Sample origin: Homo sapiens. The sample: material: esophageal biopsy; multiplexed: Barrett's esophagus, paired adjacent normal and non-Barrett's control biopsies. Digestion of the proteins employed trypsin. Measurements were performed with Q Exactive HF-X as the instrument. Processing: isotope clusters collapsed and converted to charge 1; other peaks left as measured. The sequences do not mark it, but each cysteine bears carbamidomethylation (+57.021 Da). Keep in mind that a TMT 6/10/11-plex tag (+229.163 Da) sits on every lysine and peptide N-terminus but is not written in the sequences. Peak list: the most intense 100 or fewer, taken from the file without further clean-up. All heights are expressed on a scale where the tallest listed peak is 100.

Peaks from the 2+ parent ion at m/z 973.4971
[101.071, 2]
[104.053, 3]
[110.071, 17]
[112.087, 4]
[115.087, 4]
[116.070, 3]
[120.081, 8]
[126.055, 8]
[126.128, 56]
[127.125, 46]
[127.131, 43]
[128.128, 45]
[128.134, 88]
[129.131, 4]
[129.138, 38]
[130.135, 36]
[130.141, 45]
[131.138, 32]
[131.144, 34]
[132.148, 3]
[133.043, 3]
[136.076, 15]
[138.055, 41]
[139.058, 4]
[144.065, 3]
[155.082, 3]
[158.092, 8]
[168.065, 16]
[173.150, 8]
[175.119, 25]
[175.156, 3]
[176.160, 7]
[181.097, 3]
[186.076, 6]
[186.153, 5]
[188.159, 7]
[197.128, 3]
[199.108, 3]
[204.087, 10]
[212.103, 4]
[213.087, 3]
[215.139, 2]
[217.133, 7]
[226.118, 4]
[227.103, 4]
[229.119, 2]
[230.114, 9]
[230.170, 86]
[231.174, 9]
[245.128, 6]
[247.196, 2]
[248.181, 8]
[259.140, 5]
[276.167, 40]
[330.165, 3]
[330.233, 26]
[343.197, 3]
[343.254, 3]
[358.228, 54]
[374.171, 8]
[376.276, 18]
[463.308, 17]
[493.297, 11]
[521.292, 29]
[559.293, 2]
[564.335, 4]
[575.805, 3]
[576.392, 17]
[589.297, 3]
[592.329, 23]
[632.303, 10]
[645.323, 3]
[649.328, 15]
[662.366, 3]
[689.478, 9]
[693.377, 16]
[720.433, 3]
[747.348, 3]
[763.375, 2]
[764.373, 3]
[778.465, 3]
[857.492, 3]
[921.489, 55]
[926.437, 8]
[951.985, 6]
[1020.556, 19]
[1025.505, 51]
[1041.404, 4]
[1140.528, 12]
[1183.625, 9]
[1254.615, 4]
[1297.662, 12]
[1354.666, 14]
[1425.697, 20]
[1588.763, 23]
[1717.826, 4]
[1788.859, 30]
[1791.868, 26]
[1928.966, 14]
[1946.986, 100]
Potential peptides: {"QYATLDVYNPFETR": "99%"}
Modified residues: only the fixed ones
Elemental formula: C86[13C]4H133N20[15N]O27
Calculated monoisotopic mass: 1944.9784 Da
Precursor mass error: +0.6 ppm
Share of listed intensity explained: 70%
Backbone bonds with an ion: 11 of 13
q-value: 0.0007
Protein match: Secretory carrier-associated membrane protein 3 (SCAMP3, O14828)
Location: 34-47
Stretches of unproven order: P10-E12
Fragment matches:
101.071: immonium Q
112.087: immonium R-NH3
120.081: immonium F
126.128: reporter ion
127.125: reporter ion
127.131: reporter ion
128.128: reporter ion
128.134: reporter ion
129.131: reporter ion
129.138: reporter ion
130.135: reporter ion
130.141: reporter ion
131.138: reporter ion
131.144: reporter ion
132.148: reporter ion iso1
136.076: immonium Y
158.092: y1-NH3
175.119: y1
197.128: int(TL-H2O)
212.103: int(NP)
215.139: int(TL)
217.133: int(PF-CO)
229.119: int(LD)
230.170: intact tag
231.174: intact tag iso1
245.128: int(PF)
259.140: y2-NH3
276.167: y2
330.165: int(TLD)
330.233: a1
358.228: b1
374.171: int(PFE)
493.297: a2
521.292: b2
564.335: a3
592.329: b3
632.303: y5-NH3
649.328: y5
693.377: b4
763.375: y6
921.489: b6
926.437: y7
1020.556: b7
1025.505: y8
1140.528: y9
1183.625: b8
1297.662: b9
1354.666: y11
1425.697: y12
1588.763: y13